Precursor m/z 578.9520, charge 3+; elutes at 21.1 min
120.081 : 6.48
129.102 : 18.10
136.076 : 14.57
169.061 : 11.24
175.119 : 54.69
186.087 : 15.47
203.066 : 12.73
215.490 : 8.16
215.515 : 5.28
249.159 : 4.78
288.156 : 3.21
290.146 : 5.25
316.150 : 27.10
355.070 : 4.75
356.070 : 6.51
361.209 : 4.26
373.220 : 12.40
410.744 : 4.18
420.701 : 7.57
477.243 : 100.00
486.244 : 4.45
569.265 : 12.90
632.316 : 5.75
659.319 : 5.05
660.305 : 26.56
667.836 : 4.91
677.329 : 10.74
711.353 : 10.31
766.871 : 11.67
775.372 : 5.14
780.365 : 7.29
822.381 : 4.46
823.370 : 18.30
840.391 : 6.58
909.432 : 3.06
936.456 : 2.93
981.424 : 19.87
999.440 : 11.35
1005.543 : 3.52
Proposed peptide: GQQSAEEDNFKKPTR
Assignment confidence: very strong, 99%
Formula: C72H115N23O27; Calculated mass: 1733.8333 Da; Bonds covered: 7 of 14; From protein: Mortality factor 4-like protein 2 (Morf4l2, Q9R0Q4); Position in protein: 12-26; Taxon: Mus musculus; Measured neutral mass: 1733.834 Da
Annotation: 175.119 is y1, 186.087 is b2, 373.220 is y3, 766.871 is y13-NH3++, 169.061 is b2-NH3, 711.353 is y12++, 120.081 is Imm-F, 632.316 is y10++, 775.372 is y13++, 659.319 is y11-NH3++, 667.836 is y11++, 1005.543 is y8

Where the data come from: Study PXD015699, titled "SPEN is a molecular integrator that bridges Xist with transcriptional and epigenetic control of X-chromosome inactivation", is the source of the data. The analysed material came from Mus musculus. Experimental condition: material: nuclear extract; extract: GFP-trap immunoprecipitate. Protease used: trypsin. Instrument = Q Exactive HF-X; fragmentation = HCD.